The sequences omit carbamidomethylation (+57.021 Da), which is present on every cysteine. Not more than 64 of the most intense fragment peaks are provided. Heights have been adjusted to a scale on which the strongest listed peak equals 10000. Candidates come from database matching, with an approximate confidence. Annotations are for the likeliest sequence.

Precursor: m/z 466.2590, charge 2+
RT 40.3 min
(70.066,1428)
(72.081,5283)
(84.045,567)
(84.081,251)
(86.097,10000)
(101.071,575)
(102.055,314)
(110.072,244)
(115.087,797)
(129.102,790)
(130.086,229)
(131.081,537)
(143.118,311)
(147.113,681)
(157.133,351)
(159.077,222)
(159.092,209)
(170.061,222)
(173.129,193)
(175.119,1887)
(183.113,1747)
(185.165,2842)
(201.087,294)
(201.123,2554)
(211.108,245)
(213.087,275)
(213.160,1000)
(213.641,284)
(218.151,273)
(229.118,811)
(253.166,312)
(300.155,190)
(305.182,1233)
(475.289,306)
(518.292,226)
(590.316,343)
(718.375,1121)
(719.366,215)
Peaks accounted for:
147.11	y(1)
218.15	y(2)
305.18	y(3)
475.29	y(5)
590.32	y(6)
229.12	b(2)
129.10	y(1)-H2O
130.09	y(1)-NH3
211.11	b(2)-H2O
102.06	a(1)
201.12	a(2)
131.08	internal SA-CO
159.08	internal SA
185.17	internal VL-CO
213.16	internal VL
300.16	internal LDA
72.08	imm(V)
84.05	imm(E-H2O)
84.08	imm(K-NH3)
86.10	imm(L/I)
Hits:
1. EVLDAVSAK | 99%
PTMs: none; Formula: C40H70N10O15; Precursor mass error: +1.3 ppm; Backbone bonds with an ion: 6 of 8; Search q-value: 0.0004; Stretches of unproven order: E1-V2, A5-V6

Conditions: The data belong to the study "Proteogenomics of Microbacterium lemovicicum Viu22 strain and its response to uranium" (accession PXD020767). The sample was obtained from Microbacterium sp. LEw-1055. Protease: trypsin. Spectrometer: Q Exactive HF.